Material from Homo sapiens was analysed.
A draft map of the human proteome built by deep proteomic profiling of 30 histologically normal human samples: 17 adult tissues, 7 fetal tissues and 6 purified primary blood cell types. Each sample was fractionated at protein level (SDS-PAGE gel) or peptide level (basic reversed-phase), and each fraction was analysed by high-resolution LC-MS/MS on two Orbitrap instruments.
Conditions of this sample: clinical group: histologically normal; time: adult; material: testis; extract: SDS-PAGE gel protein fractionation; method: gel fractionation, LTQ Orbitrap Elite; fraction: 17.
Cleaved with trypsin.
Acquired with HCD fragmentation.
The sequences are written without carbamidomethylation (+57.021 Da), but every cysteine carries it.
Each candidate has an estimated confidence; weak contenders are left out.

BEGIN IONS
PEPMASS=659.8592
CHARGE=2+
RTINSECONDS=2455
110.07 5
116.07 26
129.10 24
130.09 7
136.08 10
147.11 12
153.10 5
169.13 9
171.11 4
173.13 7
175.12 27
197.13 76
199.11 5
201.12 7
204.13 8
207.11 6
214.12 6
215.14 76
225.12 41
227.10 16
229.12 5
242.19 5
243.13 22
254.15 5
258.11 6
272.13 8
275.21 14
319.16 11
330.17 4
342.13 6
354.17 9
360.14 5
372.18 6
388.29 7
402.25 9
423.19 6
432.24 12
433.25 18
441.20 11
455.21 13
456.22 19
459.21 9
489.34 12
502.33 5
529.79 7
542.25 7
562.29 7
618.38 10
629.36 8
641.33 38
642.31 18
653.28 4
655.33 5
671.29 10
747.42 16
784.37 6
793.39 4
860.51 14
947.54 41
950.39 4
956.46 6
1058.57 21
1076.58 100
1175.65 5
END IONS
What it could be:
1. [+42.0106]-TVESLEETLKK (almost certain)
Formula: C57H99N13O22
Mass error: +0.8 ppm
Protein: Prostaglandin reductase 1 (PTGR1, Q14914)
Species: Homo sapiens
Residues whose order the peaks leave open: none
Peak labels: a1+ = 116.07 | y1-H2O+ = 129.10 | y1-NH3+ = 130.09 | y1+ = 147.11 | int(SL-CO) = 173.13 | int(SL) = 201.12 | a2+ = 215.14 | b2-H2O+ = 225.12 | int(VE) = 229.12 | int(LK) = 242.19 | b2+ = 243.13 | y2+ = 275.21 | int(ESL) = 330.17 | int(EET-H2O) = 342.13 | b3-H2O+ = 354.17 | int(EET) = 360.14 | b3+ = 372.18 | y3+ = 388.29 | b4-H2O+ = 441.20 | b4+ = 459.21 | y4+ = 489.34 | y9-H2O++ = 529.79 | y5+ = 618.38 | y6+ = 747.42 | y7+ = 860.51 | y8+ = 947.54 | y9-H2O+ = 1058.57 | y9+ = 1076.58 | y10+ = 1175.65